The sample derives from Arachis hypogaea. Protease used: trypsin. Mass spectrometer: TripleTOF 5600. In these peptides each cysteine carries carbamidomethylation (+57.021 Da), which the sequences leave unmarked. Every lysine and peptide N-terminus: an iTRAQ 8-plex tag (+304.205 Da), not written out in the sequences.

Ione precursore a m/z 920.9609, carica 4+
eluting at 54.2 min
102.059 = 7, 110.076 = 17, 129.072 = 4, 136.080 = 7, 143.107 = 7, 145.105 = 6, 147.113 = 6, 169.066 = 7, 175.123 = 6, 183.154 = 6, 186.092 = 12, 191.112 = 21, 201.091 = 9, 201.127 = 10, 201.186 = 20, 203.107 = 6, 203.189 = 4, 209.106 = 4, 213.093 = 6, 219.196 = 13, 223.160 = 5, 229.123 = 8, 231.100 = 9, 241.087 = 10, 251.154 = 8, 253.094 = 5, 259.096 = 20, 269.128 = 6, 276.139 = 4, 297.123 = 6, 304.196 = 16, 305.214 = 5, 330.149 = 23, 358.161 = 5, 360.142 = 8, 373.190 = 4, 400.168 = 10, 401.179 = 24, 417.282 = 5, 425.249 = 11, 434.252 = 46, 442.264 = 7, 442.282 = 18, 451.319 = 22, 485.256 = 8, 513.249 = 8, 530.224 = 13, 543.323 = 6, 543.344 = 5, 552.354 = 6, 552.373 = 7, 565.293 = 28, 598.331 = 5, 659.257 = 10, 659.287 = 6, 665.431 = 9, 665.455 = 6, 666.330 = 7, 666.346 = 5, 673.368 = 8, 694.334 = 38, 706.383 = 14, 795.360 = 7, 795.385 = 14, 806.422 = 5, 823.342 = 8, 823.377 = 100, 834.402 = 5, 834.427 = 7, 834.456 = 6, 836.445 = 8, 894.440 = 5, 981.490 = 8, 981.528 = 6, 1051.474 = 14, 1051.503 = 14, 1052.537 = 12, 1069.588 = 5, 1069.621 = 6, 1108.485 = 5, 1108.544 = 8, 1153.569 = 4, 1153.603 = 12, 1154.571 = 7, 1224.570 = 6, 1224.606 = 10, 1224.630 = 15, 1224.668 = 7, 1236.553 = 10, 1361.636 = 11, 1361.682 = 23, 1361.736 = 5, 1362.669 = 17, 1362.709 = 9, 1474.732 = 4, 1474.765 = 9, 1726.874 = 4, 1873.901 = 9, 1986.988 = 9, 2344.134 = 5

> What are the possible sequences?
- EMEEVEGQTEEVIFDHLHATAFQYTPLGR - 99%

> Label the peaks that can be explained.
ion	m/z
y4	442.282
y5 +T	543.323
y6 +Y	706.383
y7 +Q	834.456
y8 +F	981.528
y9 +A	1052.537
y10 +T	1153.603
y11 +A	1224.630
y12 +H	1361.682
y13 +L	1474.765
y14 2+ +H	806.422
y15 +D	1726.874
y16 +F	1873.901
y17 +I	1986.988
y20 +EEV	2344.134
b1 +E	434.252
b2 +M	565.293
b3 +E	694.334
b4 +E	823.377
b6 +VE	1051.503
b7 +G	1108.485
b8 +Q	1236.553
y4-NH3	425.249
a3	666.346
a4	795.385
int(EEV)	358.161

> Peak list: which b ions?
b1, b2, b3, b4, b6, b7 and b8.

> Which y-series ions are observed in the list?
y4, y5, y6, y7, y8, y9, y10, y11, y12, y13, y14, y15, y16, y17 and y20.

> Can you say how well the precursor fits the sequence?
Theory gives m/z 920.9516; the error is then +10.1 ppm.

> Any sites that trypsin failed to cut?
Zero missed sites.